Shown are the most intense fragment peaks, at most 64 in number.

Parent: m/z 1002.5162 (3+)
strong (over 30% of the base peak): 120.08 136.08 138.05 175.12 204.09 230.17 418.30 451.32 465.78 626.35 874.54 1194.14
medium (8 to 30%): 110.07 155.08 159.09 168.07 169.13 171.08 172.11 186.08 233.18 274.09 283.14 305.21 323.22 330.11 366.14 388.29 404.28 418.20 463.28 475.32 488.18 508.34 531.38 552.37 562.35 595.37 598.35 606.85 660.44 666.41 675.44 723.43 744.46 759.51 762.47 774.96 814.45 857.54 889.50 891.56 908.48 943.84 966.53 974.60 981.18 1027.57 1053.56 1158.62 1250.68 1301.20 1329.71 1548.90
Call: [+42.0106]-ASM[+15.9949]GTLAFDEYGRPFLIIK[+304.2071]DQDR
Probability: 0.90
PTMs: acetylation on the N-terminus, oxidation on M3 and a TMTpro tag on K19 | Molecular formula: C128[13C]7H210N32[15N]2O41S | Theoretical neutral mass: 3004.5289 Da | Mass error: -0.7 ppm | Bond coverage: 9 of 22 | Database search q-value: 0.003 | Protein match: T-complex protein 1 subunit epsilon (CCT5, P48643) | Protein positions: 2-24 | Protein's organism: Homo sapiens | Observed mass: 3004.527 Da | Order not shown by the fragments: A1-M3, F8-D9, E10-R13, P14-D20, Q21-D22
What each peak is:
mz,ion
120.08,imm(F)
136.08,imm(Y)
175.12,y1
305.21,whole tag
330.11,b3-H2O
418.20,y3
488.18,b5-H2O
774.96,y10^2+
981.18,prec-CH4SO^3+
1027.57,y14^2+
1158.62,y16^2+
1194.14,y17^2+
1250.68,y18^2+
1301.20,y19^2+
1329.71,y20^2+
1548.90,y10

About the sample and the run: Derived from Homo sapiens. Enzymatic digestion was performed using trypsin. Peptides were fragmented with HCD and the spectra were recorded on Orbitrap Exploris 480.